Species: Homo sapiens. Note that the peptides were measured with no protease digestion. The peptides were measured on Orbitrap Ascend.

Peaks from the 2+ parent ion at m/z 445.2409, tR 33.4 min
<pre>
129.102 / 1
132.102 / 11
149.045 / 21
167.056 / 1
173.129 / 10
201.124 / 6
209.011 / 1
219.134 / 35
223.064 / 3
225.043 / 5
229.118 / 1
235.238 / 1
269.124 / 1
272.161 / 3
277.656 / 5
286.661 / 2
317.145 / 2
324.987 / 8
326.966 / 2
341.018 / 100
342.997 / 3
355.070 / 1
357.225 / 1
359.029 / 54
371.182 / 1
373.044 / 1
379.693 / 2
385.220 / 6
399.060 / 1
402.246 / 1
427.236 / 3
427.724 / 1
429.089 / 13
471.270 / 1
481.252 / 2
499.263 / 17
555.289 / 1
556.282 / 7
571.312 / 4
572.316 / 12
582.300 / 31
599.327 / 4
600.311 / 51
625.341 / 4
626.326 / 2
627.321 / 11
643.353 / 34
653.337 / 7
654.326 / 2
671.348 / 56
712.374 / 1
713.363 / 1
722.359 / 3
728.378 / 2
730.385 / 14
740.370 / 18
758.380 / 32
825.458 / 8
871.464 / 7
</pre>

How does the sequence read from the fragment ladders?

Precursor record: m/z 445.2409 | charge 2+ | neutral mass 888.467 Da.

The b ions, taken from the N-terminus, build up from a proton (1.007):
b 385.220: +384.213 = an unassigned stretch
b 499.263: +114.043 = N
b 600.311: +101.048 = T
b 671.348: +71.037 = A
b 758.380: +87.032 = S
From: last b ion; to: whole peptide (MH+ - H2O); difference: 113.08 = L/I

Together the steps give [gap 384.213]NTASL, with each open stretch written as its mass. I and L are not distinguished.

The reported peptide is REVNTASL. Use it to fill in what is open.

The gap of 384.213 is REV, calculated 384.212.
Its calculated mass is 888.466 Da, and the precursor gives 888.467.

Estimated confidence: probable
Peak annotations: 671.35: b_6 | 600.31: b_5 | 219.13: y_2 | 643.35: a_6 | 758.38: b_7 | 582.30: b_5-H2O | 740.37: b_7-H2O | 499.26: b_4 | 730.39: a_7 | 572.32: a_5 | 132.10: y_1 | 653.34: b_6-H2O | 201.12: y_2-H2O | 385.22: b_3 | 272.16: y_3-H2O | 654.33: b_6-NH3 | 379.69: b_7^2+ | 481.25: b_4-H2O | 357.23: a_3 | 471.27: a_4 | 229.12: EV internal | 269.12: b_2-NH3 | 371.18: b_7-NH3^2+